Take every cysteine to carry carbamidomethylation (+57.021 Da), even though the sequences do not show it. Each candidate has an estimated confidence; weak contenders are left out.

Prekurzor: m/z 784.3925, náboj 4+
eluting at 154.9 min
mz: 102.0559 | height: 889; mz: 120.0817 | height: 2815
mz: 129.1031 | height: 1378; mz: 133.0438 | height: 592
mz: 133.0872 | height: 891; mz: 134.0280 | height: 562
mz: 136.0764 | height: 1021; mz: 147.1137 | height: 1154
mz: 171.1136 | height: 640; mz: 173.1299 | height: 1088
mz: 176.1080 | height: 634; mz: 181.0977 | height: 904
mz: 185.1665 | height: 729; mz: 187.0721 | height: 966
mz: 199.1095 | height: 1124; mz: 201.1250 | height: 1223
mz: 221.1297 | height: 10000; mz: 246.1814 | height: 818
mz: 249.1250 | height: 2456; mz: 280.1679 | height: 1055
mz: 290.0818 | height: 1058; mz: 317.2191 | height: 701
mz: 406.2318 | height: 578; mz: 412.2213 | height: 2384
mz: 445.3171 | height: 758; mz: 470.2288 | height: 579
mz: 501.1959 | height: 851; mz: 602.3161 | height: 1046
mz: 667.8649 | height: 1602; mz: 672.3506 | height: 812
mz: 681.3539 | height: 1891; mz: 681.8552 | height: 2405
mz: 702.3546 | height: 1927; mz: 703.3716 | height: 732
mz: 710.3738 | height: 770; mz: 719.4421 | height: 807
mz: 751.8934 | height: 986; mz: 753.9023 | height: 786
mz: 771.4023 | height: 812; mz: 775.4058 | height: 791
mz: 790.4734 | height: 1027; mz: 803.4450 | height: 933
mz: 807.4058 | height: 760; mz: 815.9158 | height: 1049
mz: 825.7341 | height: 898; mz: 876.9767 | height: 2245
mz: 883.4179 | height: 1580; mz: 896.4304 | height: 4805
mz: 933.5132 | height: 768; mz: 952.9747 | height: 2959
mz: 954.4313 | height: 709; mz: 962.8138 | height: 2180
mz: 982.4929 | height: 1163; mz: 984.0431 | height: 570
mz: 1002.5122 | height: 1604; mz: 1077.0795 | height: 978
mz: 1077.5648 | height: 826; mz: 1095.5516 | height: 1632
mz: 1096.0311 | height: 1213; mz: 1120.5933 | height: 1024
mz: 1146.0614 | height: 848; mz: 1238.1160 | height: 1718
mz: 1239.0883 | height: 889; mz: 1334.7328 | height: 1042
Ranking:
1) TFPTVNPSTGEVICQ[+0.9840]VAEGDKEDVDKAVK (confidence 99%)
Theoretical neutral mass: 3133.5125 Da
Precursor error: +9.0 ppm
Source protein: Aldehyde dehydrogenase, mitochondrial (ALDH2, P05091)
Location: 53-81
Taxon: Homo sapiens
Neutral mass: 3133.541 Da
Order taken from the database: T1-F2, P3-N6, P7-S8, G10-E11, C14-Q15, A17-E18, G19-D25
Matched peaks: 102.0559: imm. E, 120.0817: imm. F, 129.1031: y(1)-H2O, 133.0438: imm. C(cam), 147.1137: y(1), 171.1136: int VA, 173.1299: int TV-CO, 181.0977: int PT-H2O, 187.0721: int GE, 199.1095: int PT, 201.1250: int TV, 221.1297: a(2), 246.1814: y(2), 249.1250: b(2), 290.0818: int CQ[+0.9840], 317.2191: y(3), 412.2213: int PTVN, 445.3171: y(4), 602.3161: y(11)^2, 702.3546: y(13)^2, 751.8934: y(14)^2, 807.4058: y(15)-H2O^2, 825.7341: y(23)^3, 896.4304: y(16)^2, 952.9747: y(17)^2, 962.8138: y(27)^3, 1002.5122: y(18)^2, 1095.5516: y(20)^2, 1146.0614: y(21)^2, 1238.1160: y(23)^2

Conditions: Sample: Homo sapiens. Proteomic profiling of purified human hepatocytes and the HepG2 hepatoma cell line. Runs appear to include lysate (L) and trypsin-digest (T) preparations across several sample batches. The sample: method: Q Exactive, LC-MS/MS. Cleaved with trypsin. Ion dissociation was performed by HCD.